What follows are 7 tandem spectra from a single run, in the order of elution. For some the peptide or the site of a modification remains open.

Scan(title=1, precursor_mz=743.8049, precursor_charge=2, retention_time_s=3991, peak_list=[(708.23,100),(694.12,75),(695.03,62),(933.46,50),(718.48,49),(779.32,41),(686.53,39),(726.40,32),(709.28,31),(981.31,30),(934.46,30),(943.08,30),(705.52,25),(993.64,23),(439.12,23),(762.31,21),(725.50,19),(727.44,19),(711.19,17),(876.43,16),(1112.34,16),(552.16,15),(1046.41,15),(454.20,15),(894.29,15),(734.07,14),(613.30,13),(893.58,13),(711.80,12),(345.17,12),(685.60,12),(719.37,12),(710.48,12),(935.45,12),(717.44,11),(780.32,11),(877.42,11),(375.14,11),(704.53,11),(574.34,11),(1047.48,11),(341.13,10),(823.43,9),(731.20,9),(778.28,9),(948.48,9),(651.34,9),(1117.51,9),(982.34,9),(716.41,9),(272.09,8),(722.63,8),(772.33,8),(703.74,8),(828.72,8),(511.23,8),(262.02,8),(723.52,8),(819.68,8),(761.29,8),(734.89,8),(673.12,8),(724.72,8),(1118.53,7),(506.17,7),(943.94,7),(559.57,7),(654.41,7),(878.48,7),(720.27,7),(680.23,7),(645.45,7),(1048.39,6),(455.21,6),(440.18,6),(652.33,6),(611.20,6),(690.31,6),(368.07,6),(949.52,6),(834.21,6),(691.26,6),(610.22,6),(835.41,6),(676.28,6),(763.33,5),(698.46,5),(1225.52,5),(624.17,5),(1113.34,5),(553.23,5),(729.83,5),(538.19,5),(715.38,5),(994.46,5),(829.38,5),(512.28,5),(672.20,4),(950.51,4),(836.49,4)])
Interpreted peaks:
- 272.09: y2 +PR
- 439.12: y3 +S(+79.97)
- 611.20: y5 +GD
- 708.23: y6 +P
- 894.29: y8 +DA
- 981.31: y9 +S
- 1112.34: y10 +M
- 1225.52: y11 +L
- 613.30: y11(2+)
- 262.02: b2 +FN
- 375.14: b3 +L
- 506.17: b4 +M
- 876.43: b8
- 933.46: b9 +G
- 1048.39: b10 +D
- 341.13: y3-H3PO4
- 610.22: y6-H3PO4
- 762.31: b7-NH3
- 1117.51: b11-H3PO4
- 680.23: a6
- 779.32: y7 or b7
- 440.18: y3 iso1
- 709.28: y6 iso1
- 763.33: b7-NH3 iso1
- 877.42: b8 iso1
- 934.46: b9 iso1
- 982.34: y9 iso1
- 1113.34: y10 iso1
- 1118.53: b11-H3PO4 iso1
Sequence: FNLMSDAPGDS(+79.97)PR
Reliability: 99%
Runners-up: none in contention
Calculated monoisotopic mass: 1485.5959 Da
Measured neutral mass: 1485.595 Da

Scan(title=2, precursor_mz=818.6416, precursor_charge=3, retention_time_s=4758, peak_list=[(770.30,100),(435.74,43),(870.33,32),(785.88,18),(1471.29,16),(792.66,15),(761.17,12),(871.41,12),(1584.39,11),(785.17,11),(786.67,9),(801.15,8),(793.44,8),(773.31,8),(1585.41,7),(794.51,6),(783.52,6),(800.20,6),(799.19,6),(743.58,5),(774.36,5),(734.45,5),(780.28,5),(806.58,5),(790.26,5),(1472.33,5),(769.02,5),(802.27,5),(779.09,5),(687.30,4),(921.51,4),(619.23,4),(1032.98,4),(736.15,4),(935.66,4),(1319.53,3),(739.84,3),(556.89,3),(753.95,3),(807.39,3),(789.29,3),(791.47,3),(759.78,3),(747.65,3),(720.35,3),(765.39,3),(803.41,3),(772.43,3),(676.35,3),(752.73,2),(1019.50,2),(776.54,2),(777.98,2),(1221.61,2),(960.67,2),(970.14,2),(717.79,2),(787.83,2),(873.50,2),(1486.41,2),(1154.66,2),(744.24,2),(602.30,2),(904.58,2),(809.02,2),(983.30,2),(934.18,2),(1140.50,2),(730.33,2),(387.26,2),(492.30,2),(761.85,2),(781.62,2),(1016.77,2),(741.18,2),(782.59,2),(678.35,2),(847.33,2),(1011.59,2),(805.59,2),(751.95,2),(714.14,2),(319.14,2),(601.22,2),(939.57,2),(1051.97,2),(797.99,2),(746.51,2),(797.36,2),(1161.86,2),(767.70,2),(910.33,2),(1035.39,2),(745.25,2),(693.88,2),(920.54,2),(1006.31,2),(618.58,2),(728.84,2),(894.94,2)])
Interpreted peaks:
- 619.23: y4
- 676.35: y5 +G
- 773.31: y6 +P
- 870.33: y7 +P
- 435.74: y7(2+)
- 983.30: y8 +L
- 556.89: y9(2+) +E
- 1471.29: b12
- 736.15: b12(2+)
- 1584.39: b13 +L
- 1032.98: y17-H3PO4(2+)
- 687.30: b12-H3PO4(2+)
- 1486.41: b13-H3PO4
- 792.66: b13(2+) or b14-H3PO4(2+)
- 785.88: prec-H3PO4(3+)
- 774.36: y6 iso1
- 871.41: y7 iso1
- 1472.33: b12 iso1
- 1585.41: b13 iso1
Sequence: YAGLDDT(+79.97)DS(+79.97)EDELPPGWEER
Reliability: 95%
Runners-up: none in contention
Calculated monoisotopic mass: 2452.8985 Da
Measured neutral mass: 2452.903 Da

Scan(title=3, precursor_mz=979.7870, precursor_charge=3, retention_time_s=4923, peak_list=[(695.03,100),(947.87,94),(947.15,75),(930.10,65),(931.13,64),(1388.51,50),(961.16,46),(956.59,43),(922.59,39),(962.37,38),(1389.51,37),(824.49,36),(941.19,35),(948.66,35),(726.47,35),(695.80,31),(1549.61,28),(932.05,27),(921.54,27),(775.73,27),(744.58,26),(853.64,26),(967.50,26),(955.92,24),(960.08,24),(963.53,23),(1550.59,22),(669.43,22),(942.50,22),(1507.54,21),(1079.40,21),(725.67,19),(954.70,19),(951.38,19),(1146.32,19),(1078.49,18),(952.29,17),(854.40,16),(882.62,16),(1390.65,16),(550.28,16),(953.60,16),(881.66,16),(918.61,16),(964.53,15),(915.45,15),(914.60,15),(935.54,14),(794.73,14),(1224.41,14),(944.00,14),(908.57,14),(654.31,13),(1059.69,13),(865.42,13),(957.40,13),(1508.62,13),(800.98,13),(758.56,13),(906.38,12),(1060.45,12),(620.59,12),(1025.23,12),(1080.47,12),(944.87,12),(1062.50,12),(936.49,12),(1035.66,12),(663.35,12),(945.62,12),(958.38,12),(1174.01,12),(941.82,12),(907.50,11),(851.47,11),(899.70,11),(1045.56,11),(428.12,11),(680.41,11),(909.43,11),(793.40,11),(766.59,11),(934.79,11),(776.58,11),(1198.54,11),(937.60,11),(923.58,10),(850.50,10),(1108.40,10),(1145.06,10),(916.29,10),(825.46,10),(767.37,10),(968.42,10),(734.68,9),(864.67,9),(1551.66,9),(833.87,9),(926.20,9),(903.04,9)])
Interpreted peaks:
- 428.12: y4
- 915.45: y9
- 1388.51: y13
- 695.03: y13(2+)
- 744.58: y14(2+) +V
- 800.98: y15(2+) +L
- 921.54: y18(2+) +LGA
- 1549.61: b15
- 947.15: prec-H3PO4(3+)
- 916.29: y9 iso1
- 1389.51: y13 iso1
- 1550.59: b15 iso1
Sequence: QVS(+79.97)VTNDGSQLGALVPSEC(+57.02)GDLSDPALK
Reliability: 60%
Runners-up: QVSVT(+79.97)NDGSQLGALVPSEC(+57.02)GDLSDPALK (25%); QVSVTNDGS(+79.97)QLGALVPSEC(+57.02)GDLSDPALK (5%)
The peaks do not settle the modification site.
Measured neutral mass: 2936.339 Da

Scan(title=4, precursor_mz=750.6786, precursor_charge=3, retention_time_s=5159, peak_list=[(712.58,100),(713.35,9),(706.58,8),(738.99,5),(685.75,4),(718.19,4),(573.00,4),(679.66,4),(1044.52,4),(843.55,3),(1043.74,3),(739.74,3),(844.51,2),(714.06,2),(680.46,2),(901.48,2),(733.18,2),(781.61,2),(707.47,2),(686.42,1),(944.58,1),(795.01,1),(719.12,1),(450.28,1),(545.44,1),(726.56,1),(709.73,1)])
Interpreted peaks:
- 573.00: y10(2+)
- 843.55: y15(2+)
- 1043.74: b18-H2O(2+)
Sequence: QRS(+79.97)LS(+79.97)TSGESLYHVLGLDK
Reliability: 25%
Runners-up: QRS(+79.97)LSTS(+79.97)GESLYHVLGLDK (15%); QRS(+79.97)LST(+79.97)SGESLYHVLGLDK (10%); QRSLS(+79.97)TS(+79.97)GESLYHVLGLDK (10%)
The peaks do not settle the modification site.
Measured neutral mass: 2249.014 Da

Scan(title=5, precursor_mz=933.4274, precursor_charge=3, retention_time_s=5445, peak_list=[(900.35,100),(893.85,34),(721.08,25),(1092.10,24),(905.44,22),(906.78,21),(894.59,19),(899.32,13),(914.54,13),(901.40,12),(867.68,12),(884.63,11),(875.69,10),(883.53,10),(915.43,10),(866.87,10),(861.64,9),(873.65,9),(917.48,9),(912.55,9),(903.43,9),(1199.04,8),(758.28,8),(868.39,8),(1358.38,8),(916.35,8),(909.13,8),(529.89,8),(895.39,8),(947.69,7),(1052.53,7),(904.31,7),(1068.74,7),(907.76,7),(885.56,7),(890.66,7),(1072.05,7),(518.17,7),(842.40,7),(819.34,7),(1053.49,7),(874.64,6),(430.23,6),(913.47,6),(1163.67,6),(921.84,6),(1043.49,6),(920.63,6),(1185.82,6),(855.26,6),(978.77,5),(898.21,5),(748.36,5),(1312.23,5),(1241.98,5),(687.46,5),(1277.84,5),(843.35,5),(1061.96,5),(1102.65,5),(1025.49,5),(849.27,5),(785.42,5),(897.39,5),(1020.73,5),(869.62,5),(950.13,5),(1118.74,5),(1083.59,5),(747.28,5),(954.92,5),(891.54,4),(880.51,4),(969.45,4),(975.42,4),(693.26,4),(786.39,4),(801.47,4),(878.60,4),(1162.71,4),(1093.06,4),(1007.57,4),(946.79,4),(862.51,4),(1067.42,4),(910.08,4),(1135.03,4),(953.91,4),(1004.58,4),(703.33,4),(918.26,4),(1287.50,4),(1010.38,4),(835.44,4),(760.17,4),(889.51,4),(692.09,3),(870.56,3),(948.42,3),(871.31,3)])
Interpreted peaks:
- 430.23: y4
- 758.28: y7 +AEQ
- 905.44: y8 +F
- 1004.58: y9 +V
- 721.08: y13(2+)
- 914.54: y16(2+) +EEE
- 1092.10: y19(2+) +PEE
- 1358.38: b11
- 518.17: b5-H3PO4
- 900.35: prec-H3PO4(3+)
Sequence: S(+79.97)TFSLPEEEEEPEPLVFAEQPSVK
Reliability: 55%
Runners-up: STFS(+79.97)LPEEEEEPEPLVFAEQPSVK (25%); ST(+79.97)FSLPEEEEEPEPLVFAEQPSVK (10%)
The peaks do not settle the modification site.
Measured neutral mass: 2797.260 Da

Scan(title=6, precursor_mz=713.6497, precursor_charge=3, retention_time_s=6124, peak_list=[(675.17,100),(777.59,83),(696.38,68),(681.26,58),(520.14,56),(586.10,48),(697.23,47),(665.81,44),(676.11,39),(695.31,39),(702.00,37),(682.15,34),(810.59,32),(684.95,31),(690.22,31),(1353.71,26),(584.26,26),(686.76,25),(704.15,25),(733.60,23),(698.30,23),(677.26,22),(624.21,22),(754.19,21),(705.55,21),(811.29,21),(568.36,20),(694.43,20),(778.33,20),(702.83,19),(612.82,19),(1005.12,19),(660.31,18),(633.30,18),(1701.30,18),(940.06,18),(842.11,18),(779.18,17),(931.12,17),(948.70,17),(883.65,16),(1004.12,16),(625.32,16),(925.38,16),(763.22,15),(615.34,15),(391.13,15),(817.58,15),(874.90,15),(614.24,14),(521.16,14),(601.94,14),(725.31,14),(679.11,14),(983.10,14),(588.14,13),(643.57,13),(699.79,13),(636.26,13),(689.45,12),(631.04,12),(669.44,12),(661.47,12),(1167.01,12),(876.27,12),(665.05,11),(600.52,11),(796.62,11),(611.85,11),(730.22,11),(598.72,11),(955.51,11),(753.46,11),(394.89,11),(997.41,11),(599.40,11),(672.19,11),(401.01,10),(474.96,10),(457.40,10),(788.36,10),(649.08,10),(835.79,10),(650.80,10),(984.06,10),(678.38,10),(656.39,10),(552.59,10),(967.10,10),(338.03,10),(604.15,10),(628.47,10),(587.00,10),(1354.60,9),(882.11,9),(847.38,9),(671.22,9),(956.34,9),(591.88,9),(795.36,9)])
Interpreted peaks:
- 391.13: y3 +ESR
- 520.14: y4 +E
- 633.30: y5 +L
- 690.22: y6 +G
- 777.59: y13(2+)
- 842.11: y14(2+) +E
- 586.10: b5
- 725.31: b12(2+)
- 810.59: b14(2+) +GL
- 874.90: b15(2+) +E
- 983.10: b17(2+) +ES
- 778.33: b7-H2O
- 611.85: b11-H3PO4(2+)
- 672.19: y11(2+) or y6-H2O
- 681.26: prec-H3PO4(3+)
- 521.16: y4 iso1
- 587.00: b5 iso1
Sequence: DLDLEPLS(+79.97)DLEEGLEESR
Reliability: 99%
Runners-up: none in contention
Calculated monoisotopic mass: 2137.9304 Da
Measured neutral mass: 2137.927 Da

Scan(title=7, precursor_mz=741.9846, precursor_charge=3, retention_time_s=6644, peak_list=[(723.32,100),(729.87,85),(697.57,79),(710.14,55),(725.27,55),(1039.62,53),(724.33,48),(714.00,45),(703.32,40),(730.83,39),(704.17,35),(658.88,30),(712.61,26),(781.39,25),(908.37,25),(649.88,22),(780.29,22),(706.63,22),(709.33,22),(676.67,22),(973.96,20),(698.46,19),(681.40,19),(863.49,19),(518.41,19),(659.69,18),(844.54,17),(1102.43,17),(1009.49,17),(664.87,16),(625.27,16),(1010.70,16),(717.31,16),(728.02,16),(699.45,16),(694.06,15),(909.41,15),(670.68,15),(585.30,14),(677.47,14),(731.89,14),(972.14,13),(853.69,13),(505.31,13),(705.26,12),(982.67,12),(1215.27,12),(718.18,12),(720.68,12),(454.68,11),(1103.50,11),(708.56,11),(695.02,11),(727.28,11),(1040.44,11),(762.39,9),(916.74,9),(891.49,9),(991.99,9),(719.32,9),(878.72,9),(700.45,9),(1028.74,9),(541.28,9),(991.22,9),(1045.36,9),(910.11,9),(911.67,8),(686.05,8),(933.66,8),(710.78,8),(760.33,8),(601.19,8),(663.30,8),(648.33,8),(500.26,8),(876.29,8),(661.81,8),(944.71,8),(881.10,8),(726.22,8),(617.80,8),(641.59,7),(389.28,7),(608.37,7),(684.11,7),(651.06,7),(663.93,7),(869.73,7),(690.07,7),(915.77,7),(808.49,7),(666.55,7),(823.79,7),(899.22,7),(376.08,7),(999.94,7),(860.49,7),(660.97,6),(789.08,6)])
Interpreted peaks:
- 389.28: y3 +ELK
- 518.41: y4 +E
- 780.29: y6 +DF
- 908.37: y7 +Q
- 1009.49: y8 +T
- 684.11: y11(2+) +EDL
- 899.22: y14(2+) +S(+79.97)S(+79.97)P
- 1102.43: b9
- 1215.27: b10 +L
- 608.37: b10(2+)
- 658.88: b11(2+) +T
- 853.69: b14(2+) +QDF
- 1039.62: b17(2+) +EEL
- 500.26: y4-H2O
- 663.30: b6-H3PO4
- 760.33: b7-H3PO4
- 714.00: b12-H2O(2+)
- 709.33: prec-H3PO4(3+)
- 909.41: y7 iso1
- 1103.50: b9 iso1
Sequence: ELALS(+79.97)S(+79.97)PEDLTQDFEELK
Reliability: 99%
Runners-up: none in contention
Calculated monoisotopic mass: 2222.9273 Da
Measured neutral mass: 2222.932 Da

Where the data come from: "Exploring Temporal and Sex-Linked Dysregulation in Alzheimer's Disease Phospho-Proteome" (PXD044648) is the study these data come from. The specimen is from Mus musculus. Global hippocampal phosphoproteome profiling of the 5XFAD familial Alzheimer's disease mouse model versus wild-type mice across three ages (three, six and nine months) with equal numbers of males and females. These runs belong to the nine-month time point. Conditions of this sample: material: hippocampus; time: 9 months of age; extract: TiO2-enriched phosphopeptides. Enzyme used for proteolysis: trypsin. Fragmentation was carried out by CID, with LTQ Orbitrap Elite as the instrument. MS2 resolution: low (0.5 m/z tolerance).